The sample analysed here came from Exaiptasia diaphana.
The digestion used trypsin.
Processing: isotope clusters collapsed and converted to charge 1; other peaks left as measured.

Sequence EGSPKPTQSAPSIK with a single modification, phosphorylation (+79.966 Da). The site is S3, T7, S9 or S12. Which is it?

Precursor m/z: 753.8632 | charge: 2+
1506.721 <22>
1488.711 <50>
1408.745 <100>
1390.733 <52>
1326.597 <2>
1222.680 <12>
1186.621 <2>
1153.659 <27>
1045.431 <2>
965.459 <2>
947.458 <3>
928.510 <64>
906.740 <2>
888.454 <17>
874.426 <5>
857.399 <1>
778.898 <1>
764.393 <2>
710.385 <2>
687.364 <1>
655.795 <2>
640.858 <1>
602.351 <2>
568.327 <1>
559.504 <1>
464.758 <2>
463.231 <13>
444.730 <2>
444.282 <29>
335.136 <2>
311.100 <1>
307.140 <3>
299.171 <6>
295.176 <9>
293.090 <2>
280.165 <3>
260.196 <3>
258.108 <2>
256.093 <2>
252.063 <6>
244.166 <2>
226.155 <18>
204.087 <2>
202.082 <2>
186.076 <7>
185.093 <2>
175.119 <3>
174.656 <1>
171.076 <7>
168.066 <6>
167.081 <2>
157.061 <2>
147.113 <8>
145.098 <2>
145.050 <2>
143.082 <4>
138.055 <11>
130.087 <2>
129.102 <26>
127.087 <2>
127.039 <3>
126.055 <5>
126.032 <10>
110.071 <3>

S3 is the modified position, so the peptide reads EGS[+79.9663]PKPTQSAPSIK. When tested against y9^2 at 464.758, y9 at 928.510 and y11 at 1153.659, the placement at S3 holds and the placement at T7 does not. S3 fits y9^2 at 464.758, y9 at 928.510 and y11 at 1153.659; the alternative, S9, fails to. S3 fits y4 at 444.282, y9 at 928.510 and y11 at 1153.659; the alternative, S12, fails to.

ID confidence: near certain
What each peak is:
129.102,y1-H2O
130.087,y1-NH3
147.113,y1
256.093,b3-H3PO4
260.196,y2
444.282,y4
464.758,y9^2
568.327,y11-H2O^2
602.351,y6
928.510,y9
1045.431,b10-H2O
1153.659,y11
1222.680,y12-H3PO4
1506.721,parent